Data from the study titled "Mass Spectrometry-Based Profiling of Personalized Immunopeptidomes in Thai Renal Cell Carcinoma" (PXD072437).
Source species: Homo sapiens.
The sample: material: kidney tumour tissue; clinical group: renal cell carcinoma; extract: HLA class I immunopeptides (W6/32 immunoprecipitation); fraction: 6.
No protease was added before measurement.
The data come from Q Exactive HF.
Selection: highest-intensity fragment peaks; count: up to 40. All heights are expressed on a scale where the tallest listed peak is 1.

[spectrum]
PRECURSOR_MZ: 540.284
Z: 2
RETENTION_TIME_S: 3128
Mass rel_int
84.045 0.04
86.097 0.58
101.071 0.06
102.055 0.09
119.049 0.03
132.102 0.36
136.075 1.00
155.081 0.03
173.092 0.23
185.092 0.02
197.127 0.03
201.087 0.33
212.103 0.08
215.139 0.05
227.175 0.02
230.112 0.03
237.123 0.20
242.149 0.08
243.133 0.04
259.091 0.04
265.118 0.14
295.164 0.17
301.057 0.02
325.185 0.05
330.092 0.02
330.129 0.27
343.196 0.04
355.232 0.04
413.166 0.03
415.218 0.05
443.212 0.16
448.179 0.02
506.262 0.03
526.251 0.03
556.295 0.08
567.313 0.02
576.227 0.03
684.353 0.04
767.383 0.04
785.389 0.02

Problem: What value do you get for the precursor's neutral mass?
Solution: By the relation M = (m/z − 1.00728) × 2, M is 1078.553 Da.

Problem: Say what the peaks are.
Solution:
y1 +L: 132.102
y2 +Y: 295.164
b2 +AE: 201.087
b3 +E: 330.129
b4 +I: 443.212
b5 +L: 556.295
b6 +Q: 684.353
y4-H2O: 506.262
a2: 173.092
a4: 415.218
internal-QT-H2O: 212.103
internal-EI-CO: 215.139
internal-IL: 227.175
internal-QT: 230.112
internal-TY-CO: 237.123
internal-LQ: 242.149
internal-EI: 243.133
internal-EE: 259.091
internal-TY: 265.118
internal-LQT-H2O: 325.185
internal-LQT: 343.196
internal-ILQ: 355.232
E-H2O immonium: 84.045
L/I immonium: 86.097
Q immonium: 101.071
E immonium: 102.055
Y immonium: 136.075

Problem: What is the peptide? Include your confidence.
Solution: AEEILQTYL (99%)

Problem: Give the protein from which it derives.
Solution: Guanylate-binding protein 1 (GBP1, P32455), residues 457 to 465; number of other genes with the same peptide: 1.

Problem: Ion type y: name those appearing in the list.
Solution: y1 and y2.